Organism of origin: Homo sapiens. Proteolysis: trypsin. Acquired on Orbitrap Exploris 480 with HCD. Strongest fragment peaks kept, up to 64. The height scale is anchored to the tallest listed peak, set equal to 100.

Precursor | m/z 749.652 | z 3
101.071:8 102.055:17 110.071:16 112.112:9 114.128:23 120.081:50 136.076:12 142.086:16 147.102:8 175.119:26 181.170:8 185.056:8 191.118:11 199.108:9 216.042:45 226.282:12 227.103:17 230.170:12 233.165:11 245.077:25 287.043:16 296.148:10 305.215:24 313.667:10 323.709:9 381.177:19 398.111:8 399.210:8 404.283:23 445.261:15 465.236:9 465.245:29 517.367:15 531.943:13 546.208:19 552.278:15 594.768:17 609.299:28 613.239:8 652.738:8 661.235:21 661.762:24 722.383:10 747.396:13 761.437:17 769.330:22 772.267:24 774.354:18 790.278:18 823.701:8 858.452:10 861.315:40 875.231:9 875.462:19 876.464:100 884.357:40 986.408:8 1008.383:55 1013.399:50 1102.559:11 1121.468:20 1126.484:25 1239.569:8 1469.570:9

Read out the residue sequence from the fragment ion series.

Precursor m/z 749.652 at 3+ works out to 2245.934 Da neutral mass.

The y ladder begins at 19.018 (water plus a proton) and is read from the C-terminus:
y1 175.119: +156.101 = R
y? 546.208: +371.089 = a gap, left open
y? 661.235: +115.027 = D
y? 790.278: +129.043 = E
y? 861.315: +71.037 = A
y? 1008.383: +147.068 = F
y? 1121.468: +113.085 = L/I
Beyond the last y ion, up to the whole peptide (MH+): 1125.47 = a gap, left open

The b-ion series, read from the N-terminus, with a start of 1.007 (one proton):
b1 465.245: +464.238 = C(+57.02) with the terminal +304.21
b2 552.278: +87.033 = S
b3 609.299: +57.021 = G
b4 769.330: +160.031 = C(+57.02)
b5 884.357: +115.027 = D
b6 1013.399: +129.042 = E
b7 1126.484: +113.085 = L/I
b8 1239.569: +113.085 = L/I

These steps get as far as [+304.2071]-C[+57.0215]SGC[+57.0215]DELLFAED[gap 371.089]R, leaving the gaps open. Mass does not tell L from I, so L stands for either.

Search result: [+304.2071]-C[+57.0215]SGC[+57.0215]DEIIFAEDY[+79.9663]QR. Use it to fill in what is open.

371.089 = Y[+79.9663]Q (calculated 371.088)
Whole peptide: calculated 2245.935 Da, measured 2245.934.

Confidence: 99%
Fragment matches: immonium Q = 101.071, immonium E = 102.055, immonium F = 120.081, immonium Y = 136.076, y1 = 175.119, immonium Y(ph) = 216.042, DE internal = 245.077, cleaved tag = 305.215, b1 = 465.245, y3 = 546.208, b2 = 552.278, b3 = 609.299, y4 = 661.235, b4 = 769.330, y5-H2O = 772.267, y5 = 790.278, y6 = 861.315, b5 = 884.357, y7 = 1008.383, b6 = 1013.399, y8 = 1121.468, b7 = 1126.484, b8 = 1239.569